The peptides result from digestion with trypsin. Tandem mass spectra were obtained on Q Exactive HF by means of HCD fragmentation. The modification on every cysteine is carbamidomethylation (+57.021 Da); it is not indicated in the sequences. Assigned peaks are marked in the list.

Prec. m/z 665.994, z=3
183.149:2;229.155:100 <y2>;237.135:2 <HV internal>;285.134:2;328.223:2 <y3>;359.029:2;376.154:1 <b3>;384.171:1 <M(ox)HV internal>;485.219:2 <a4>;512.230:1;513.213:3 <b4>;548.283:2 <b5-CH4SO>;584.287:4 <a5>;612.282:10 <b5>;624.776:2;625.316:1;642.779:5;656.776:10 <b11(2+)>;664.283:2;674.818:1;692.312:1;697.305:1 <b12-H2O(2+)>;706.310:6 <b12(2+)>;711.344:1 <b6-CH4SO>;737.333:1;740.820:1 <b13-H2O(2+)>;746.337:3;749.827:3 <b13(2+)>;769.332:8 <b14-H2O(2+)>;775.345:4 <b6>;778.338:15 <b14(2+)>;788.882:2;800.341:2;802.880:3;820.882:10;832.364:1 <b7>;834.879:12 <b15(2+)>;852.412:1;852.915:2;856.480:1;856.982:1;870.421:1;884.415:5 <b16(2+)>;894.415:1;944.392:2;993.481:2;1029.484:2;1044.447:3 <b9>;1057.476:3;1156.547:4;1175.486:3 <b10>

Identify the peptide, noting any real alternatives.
{"LDM(ox)HVYGPDMHVSGIVPL": "confident, 99%"}